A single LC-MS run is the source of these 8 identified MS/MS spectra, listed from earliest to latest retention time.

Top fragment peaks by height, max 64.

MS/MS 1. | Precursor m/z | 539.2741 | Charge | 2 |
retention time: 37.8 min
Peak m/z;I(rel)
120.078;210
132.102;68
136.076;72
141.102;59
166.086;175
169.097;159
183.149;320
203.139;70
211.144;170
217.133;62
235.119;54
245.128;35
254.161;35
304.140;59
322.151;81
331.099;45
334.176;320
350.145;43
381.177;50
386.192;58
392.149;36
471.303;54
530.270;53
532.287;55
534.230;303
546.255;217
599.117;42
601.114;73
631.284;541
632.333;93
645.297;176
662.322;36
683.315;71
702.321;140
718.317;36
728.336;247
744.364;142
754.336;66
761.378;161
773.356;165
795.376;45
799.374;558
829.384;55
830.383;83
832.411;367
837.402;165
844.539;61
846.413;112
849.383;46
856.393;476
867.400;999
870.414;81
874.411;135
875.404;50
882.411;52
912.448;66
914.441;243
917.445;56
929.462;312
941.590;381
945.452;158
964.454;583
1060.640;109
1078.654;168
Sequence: LPPSHPDPAF - near certain
Modifications: none
Theoretical neutral mass: 1076.5291 Da
Residues the ladder does not order: P3-S4, P6-D7, P8-A9
Annotation: 166.086 (y1) | 183.149 (a2) | 211.144 (b2) | 304.140 (internal PSH-H2O) | 322.151 (internal PSH) | 334.176 (y3) | 350.145 (internal HPD) | 381.177 (internal PDPA) | 530.270 (precursor-H2O++) | 532.287 (b5) | 534.230 (internal PSHPD) | 546.255 (y5) | 631.284 (internal PPSHPD) | 683.315 (y6) | 744.364 (b7) | 849.383 (y8-H2O) | 867.400 (y8) | 912.448 (b9) | 964.454 (y9)
Further peaks fit a co-eluting peptide: FPAEAGRDTL [z=2] - 132.102 (y1) | 245.128 (b2) | 632.333 (y6) | 761.378 (y7) | 832.411 (y8) | 929.462 (y9)

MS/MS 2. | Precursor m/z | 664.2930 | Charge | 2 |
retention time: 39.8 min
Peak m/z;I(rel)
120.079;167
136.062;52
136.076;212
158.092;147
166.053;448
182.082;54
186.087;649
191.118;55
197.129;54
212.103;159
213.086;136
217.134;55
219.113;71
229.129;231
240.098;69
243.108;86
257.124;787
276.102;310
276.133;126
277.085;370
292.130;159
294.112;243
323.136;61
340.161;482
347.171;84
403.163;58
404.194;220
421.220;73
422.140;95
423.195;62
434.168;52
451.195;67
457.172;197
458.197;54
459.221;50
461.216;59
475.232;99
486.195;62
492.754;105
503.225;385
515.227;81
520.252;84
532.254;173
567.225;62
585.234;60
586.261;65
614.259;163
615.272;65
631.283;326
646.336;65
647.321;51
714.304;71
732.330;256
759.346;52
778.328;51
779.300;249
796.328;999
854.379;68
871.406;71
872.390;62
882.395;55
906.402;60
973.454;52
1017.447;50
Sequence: NAAFQPNQYQM[+15.9949] - near certain
Modifications: oxidation on M11
Theoretical neutral mass: 1326.5663 Da
Residues the ladder does not order: N1-A2, P6-N7
Annotation: 120.079 (immonium F) | 136.076 (immonium Y) | 158.092 (a2) | 166.053 (y1) | 186.087 (b2) | 191.118 (internal AF-CO) | 212.103 (internal PN) | 219.113 (internal AF) | 229.129 (a3) | 240.098 (b3-NH3) | 243.108 (internal NQ) | 257.124 (b3) | 276.102 (y2-H2O) | 276.133 (internal FQ) | 277.085 (y2-NH3) | 292.130 (internal QY) | 294.112 (y2) | 340.161 (internal QPN) | 347.171 (internal AFQ) | 404.194 (b4) | 457.172 (y3) | 503.225 (internal PNQY) | 515.227 (b5-NH3) | 532.254 (b5) | 567.225 (y4-H2O) | 585.234 (y4) | 631.283 (internal PNQYQ) | 732.330 (y6-CH4SO) | 779.300 (y6-NH3) | 796.328 (y6) | 854.379 (b8-NH3) | 871.406 (b8) | 1017.447 (b9-NH3)

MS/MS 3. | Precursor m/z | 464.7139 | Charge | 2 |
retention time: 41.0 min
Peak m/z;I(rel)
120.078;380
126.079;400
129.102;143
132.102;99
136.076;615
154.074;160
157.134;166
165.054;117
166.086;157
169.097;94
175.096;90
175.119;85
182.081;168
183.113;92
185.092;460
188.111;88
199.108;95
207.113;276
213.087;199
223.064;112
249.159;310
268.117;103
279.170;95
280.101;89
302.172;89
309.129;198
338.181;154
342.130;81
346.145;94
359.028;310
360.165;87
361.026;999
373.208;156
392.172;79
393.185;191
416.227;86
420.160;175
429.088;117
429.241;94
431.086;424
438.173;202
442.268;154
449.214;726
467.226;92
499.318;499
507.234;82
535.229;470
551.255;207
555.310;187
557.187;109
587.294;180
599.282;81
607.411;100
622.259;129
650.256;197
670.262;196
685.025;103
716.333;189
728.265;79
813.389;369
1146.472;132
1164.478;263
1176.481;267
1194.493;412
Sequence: DPENGHIF - near certain
Modifications: none
Theoretical neutral mass: 927.4086 Da
Residues the ladder does not order: N4-G5
Annotation: 120.078 (immonium F) | 166.086 (y1) | 185.092 (a2) | 213.087 (b2) | 279.170 (y2) | 342.130 (b3) | 416.227 (y3) | 587.294 (y5) | 622.259 (a6) | 650.256 (b6) | 716.333 (y6) | 813.389 (y7)

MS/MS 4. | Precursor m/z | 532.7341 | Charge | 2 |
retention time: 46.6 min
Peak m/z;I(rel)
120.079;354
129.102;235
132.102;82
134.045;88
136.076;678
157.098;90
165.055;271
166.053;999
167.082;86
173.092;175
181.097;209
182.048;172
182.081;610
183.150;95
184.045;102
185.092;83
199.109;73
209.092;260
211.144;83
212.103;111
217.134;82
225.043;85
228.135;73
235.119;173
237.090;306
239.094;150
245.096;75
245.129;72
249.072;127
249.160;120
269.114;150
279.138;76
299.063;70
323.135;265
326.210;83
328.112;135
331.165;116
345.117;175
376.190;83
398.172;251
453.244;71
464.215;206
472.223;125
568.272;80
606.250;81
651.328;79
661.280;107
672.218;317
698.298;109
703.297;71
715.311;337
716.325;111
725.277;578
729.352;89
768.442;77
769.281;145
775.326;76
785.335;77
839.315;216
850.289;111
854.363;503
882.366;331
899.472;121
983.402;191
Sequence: [-17.0265]-QPAPSSTSGSY - near certain
Modifications: cyclisation to pyroglutamate on the N-terminus
Theoretical neutral mass: 1063.4458 Da
Residues the ladder does not order: Q1-P2, P4-S5, S6-G9
Annotation: 136.076 (immonium Y) | 181.097 (a2) | 182.081 (y1) | 209.092 (b2) | 269.114 (y2) | 464.215 (b5) | 785.335 (y8)

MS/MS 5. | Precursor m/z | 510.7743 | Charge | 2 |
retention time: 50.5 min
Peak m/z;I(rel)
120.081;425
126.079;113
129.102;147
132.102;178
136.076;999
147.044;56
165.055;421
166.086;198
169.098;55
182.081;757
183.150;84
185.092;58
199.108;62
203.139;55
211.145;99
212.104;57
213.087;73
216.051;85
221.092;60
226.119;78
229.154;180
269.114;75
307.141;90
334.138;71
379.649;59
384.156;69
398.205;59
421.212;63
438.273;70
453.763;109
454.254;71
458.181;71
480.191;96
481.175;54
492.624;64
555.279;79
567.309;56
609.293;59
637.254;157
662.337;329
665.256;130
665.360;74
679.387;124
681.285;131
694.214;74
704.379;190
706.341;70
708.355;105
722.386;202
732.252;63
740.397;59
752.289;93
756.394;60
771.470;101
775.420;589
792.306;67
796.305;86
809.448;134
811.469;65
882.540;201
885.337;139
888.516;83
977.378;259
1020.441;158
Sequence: VPQLTGGSVY - very likely
Modifications: none
Theoretical neutral mass: 1019.5288 Da
Residues the ladder does not order: V1-L4, T5-S8
Annotation: 136.076 (immonium Y) | 182.081 (y1) | 438.273 (b4) | 722.386 (b8-H2O) | 740.397 (b8)

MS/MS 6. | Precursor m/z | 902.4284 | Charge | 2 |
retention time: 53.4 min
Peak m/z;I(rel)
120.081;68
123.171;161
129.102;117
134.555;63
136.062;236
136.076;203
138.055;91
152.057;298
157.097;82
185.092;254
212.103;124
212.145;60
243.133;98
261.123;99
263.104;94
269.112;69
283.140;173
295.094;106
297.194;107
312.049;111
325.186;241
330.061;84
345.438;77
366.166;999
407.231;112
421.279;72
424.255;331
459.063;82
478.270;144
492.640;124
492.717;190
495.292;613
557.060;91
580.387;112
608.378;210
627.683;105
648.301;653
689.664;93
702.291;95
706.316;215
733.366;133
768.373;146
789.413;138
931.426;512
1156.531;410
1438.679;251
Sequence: YPAPGGYPGAPQPGGAPSY - very likely
Modifications: none
Theoretical neutral mass: 1802.8264 Da
Residues the ladder does not order: Y1-P2, A3-Y7, P8-A10, P11-Q12, P13-A16, S18-Y19
Annotation: 136.076 (immonium Y) | 212.103 (internal PGG) | 261.123 (b2) | 269.112 (y2) | 283.140 (internal QPG) | 366.166 (y3) | 648.301 (y7) | 706.316 (b7) | 931.426 (b10) | 1156.531 (b12) | 1438.679 (b16)

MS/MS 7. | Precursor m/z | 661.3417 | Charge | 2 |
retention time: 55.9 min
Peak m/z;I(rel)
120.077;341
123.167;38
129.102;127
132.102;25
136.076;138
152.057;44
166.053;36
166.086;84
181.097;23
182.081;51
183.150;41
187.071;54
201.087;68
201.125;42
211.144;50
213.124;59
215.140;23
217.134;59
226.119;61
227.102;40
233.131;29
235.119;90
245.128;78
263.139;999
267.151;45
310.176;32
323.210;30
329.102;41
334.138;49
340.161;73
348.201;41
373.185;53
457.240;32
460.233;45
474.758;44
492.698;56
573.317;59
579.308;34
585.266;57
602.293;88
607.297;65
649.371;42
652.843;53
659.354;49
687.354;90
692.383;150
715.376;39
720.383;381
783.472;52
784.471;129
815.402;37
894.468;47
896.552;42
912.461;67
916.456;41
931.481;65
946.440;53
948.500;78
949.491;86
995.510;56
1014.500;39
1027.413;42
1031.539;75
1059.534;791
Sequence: FPQPHLPGGQPF - near certain
Modifications: none
Theoretical neutral mass: 1320.6615 Da
Residues the ladder does not order: F1-P2, P4-H5, P7-G9
Annotation: 166.086 (y1) | 183.150 (internal LP-CO) | 211.144 (internal LP) | 217.134 (a2) | 226.119 (internal PQ) | 235.119 (internal PH) | 245.128 (b2) | 263.139 (y2) | 340.161 (internal PGGQ) | 348.201 (internal PHL) | 373.185 (b3) | 457.240 (b9-H2O++) | 460.233 (internal PQPH) | 573.317 (internal PQPHL) | 579.308 (a5) | 585.266 (y6-NH3) | 602.293 (y6) | 607.297 (b5) | 692.383 (a6) | 715.376 (y7) | 720.383 (b6) | 931.481 (b9) | 949.491 (y9) | 1031.539 (a10) | 1059.534 (b10)

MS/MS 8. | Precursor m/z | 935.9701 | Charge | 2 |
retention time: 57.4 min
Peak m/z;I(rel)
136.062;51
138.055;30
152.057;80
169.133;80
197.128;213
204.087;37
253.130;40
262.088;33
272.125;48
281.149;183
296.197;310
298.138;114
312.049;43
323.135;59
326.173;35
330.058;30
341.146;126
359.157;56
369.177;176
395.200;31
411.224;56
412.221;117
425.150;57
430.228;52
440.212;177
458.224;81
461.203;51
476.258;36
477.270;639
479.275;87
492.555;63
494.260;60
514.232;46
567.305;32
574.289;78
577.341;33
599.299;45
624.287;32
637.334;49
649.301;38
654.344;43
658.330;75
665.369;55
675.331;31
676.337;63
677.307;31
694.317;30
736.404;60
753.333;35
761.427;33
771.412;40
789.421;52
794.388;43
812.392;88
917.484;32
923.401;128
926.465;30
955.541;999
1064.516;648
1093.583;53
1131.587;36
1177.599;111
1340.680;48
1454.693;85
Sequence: VAVM[+15.9949]NYLPTLEFSHPH - very likely
Modifications: oxidation on M4
Theoretical neutral mass: 1869.9084 Da
Residues the ladder does not order: V1-M4, P8-L10, F12-H14, P15-H16
Annotation: 253.130 (y2) | 514.232 (b5-NH3) | 624.287 (y5) | 694.317 (b6) | 753.333 (y6) | 1064.516 (y9) | 1177.599 (y10) | 1340.680 (y11) | 1454.693 (y12)

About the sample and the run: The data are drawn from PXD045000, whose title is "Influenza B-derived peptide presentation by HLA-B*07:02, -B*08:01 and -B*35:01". Sample origin: Homo sapiens. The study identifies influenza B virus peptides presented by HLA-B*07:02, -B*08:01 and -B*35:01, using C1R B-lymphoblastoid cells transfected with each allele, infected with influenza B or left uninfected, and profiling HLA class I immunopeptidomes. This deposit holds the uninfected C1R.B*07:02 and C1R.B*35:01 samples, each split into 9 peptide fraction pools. Experimental condition: strain: C1R.B*35:01; material: B-lymphoblastoid cells; genotype: transfected with HLA-B*35:01; treatment: uninfected; extract: HLA class I peptides immunopurified with W6/32 antibody; fraction: pool 5. Digestion protocol: none (no protease). Spectra were acquired on Q Exactive.